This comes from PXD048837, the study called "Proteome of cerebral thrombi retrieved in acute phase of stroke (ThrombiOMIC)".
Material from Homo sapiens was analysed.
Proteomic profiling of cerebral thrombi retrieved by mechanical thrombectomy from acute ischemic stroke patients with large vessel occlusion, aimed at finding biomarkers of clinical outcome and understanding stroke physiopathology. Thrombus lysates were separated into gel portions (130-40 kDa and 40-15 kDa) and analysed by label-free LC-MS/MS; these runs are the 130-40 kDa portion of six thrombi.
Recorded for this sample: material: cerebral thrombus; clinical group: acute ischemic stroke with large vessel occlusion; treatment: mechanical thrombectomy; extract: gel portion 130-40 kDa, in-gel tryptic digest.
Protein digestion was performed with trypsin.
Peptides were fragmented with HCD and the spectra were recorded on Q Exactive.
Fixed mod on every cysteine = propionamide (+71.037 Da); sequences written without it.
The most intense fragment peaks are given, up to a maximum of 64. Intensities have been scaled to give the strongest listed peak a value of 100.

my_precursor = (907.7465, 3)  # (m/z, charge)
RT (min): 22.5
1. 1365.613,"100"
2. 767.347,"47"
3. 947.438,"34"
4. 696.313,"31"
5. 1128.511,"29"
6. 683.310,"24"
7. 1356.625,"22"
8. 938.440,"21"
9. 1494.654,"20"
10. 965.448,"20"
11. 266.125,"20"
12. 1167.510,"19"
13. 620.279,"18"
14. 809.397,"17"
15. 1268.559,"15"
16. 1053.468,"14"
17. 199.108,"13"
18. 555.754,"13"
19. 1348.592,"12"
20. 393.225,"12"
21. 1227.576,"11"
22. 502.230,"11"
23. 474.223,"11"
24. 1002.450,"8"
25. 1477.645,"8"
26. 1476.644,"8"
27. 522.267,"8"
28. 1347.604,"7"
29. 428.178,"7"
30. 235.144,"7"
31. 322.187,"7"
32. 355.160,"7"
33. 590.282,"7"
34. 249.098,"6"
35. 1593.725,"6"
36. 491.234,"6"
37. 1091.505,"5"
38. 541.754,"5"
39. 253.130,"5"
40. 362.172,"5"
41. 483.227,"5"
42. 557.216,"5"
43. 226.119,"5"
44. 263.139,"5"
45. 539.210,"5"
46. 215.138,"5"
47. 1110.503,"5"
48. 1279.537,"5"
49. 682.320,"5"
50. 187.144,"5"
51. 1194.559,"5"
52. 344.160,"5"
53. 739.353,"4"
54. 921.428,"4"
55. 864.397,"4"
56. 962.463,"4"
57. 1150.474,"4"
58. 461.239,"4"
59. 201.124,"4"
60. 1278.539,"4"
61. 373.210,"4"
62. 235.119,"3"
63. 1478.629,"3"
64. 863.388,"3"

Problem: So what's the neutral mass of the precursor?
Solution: Neutral mass: 2720.218 Da; formula: (m/z − 1.00728) × 3.

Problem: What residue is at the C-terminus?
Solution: Arginine [R].

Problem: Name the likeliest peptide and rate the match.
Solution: HQPQEFPTYVEPTNDEICEAFR (prob. 0.99)

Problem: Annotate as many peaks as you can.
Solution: 199.108 [internal PT], 226.119 [internal QP], 235.144 [internal YV-28], 249.098 [b2-17], 263.139 [internal YV], 266.125 [b2], 322.187 [y2], 344.160 [internal PTY-18], 355.160 [internal PQE], 362.172 [internal PTY], 393.225 [y3], 428.178 [internal PTND], 461.239 [internal PTYV], 474.223 [b8-18(2+)], 483.227 [b8(2+)], 491.234 [b4], 502.230 [internal PQEF], 522.267 [y4], 555.754 [b9-18(2+)], 557.216 [internal PTNDE], 590.282 [internal PTYVE], 620.279 [b5], 683.310 [y11(2+)], 696.313 [y5], 739.353 [a6], 767.347 [b6], 809.397 [y6], 864.397 [b7], 938.440 [y7], 947.438 [b8-18], 965.448 [b8], 1053.468 [y8], 1110.503 [b9-18], 1128.511 [b9], 1150.474 [y9-17], 1167.510 [y9], 1227.576 [b10], 1268.559 [y10], 1347.604 [y11-18], 1348.592 [y11-17], 1356.625 [b11], 1365.613 [y11], 1476.644 [y12-18], 1477.645 [y12-18+i], 1494.654 [y12], 1593.725 [y13]